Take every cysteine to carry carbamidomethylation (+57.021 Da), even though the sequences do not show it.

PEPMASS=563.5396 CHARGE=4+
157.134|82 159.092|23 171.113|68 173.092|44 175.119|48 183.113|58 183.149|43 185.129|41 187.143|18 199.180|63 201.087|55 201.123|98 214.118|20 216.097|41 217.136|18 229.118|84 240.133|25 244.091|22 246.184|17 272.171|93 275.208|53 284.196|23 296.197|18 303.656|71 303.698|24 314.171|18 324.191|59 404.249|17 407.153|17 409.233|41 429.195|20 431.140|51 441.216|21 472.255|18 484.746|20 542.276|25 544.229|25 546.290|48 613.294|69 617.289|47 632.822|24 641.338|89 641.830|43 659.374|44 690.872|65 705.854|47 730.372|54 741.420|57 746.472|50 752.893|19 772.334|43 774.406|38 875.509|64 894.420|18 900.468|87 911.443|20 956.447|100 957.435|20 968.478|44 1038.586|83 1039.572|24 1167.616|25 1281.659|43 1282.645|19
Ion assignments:
275.208: y2 +KK
404.249: y3 +E
746.472: y6 +TKL
875.509: y7 +E
1038.586: y8 +Y
1167.616: y9 +E
1281.659: y10 +N
641.338: y10^2+
690.872: y11^2+ +V
229.118: b2 +EV
542.276: b5 +IAE
772.334: b7 +DD
632.822: y10-NH3^2+
911.443: y15-NH3^2+
324.191: b3-H2O
201.123: a2
284.196: internal VIA
314.171: internal IAE
407.153: internal NEY
429.195: internal IAED
431.140: internal AEDD
Match: EVIAEDDVVNEYETKLEKK
Confidence: high, 99%
Error: +1.1 ppm; Explained intensity: 35%; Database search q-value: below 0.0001; Source protein: Phosphate-specific transport system accessory protein PhoU (phoU, A0AAX1K416); Position in protein: 45-63

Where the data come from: The sample was prepared from Streptococcus mutans serotype C. Sample conditions: material: cytoplasmic membrane; medium: Terleckyj defined medium; genotype: wild type. The digest was prepared with trypsin. Recorded on Q Exactive HF.